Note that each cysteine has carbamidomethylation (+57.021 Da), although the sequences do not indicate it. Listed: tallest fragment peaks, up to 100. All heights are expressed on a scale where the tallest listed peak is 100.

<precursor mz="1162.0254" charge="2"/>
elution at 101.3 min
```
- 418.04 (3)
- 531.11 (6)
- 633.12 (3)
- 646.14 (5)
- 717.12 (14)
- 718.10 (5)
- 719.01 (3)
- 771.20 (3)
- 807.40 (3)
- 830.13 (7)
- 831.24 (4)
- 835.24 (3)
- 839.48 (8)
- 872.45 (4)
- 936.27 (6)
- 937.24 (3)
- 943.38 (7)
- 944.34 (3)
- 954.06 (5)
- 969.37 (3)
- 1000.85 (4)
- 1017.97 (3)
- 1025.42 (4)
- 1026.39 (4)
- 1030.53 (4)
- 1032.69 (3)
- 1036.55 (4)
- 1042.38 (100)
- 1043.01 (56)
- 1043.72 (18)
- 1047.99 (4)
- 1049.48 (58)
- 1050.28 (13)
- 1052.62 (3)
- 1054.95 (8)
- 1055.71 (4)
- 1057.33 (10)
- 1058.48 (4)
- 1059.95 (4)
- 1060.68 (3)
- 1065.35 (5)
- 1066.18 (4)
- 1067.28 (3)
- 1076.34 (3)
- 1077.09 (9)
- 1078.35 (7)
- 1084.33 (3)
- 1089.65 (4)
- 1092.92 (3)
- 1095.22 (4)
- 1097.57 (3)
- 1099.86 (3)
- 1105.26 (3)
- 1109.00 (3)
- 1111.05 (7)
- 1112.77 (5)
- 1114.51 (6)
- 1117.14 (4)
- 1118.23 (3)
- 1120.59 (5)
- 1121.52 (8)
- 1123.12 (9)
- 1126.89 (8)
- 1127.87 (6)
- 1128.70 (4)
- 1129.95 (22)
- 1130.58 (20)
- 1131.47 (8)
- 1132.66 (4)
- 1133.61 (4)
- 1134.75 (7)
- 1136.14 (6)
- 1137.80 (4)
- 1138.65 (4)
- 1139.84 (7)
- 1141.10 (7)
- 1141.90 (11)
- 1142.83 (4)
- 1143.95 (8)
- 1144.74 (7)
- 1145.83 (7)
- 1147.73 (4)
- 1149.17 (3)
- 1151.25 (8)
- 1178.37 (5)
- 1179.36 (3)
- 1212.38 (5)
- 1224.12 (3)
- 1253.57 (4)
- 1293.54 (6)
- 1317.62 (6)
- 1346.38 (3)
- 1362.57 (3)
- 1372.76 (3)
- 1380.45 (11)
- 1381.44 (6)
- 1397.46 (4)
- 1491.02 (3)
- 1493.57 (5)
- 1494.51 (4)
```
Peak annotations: b6 at 717.12; y12 at 1380.45; b8 at 943.38; b4 at 531.11; y8 at 936.27; y12+i at 1381.44; y11 at 1293.54; y9 at 1065.35; b5 at 646.14; y10 at 1178.37; y13 at 1493.57; b6+i at 718.10; y13+i at 1494.51; y9+i at 1066.18; y10+i at 1179.36; b3 at 418.04; b8+i at 944.34; y8+i at 937.24; y7 at 835.24; y12-H2O at 1362.57; y5 at 633.12
Peptide: (ac)-MEDLDALLSDLETTTSHM(ox)SR
Confidence: probable, 90%
Error: +0.3 ppm
Intensity explained: 15%
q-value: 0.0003
Residues the ladder does not order: M1-D3, S16-R20

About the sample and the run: Digestion enzyme: trypsin. Acquired with CID fragmentation. Fragments were measured at unit resolution, so match them within 0.5 m/z.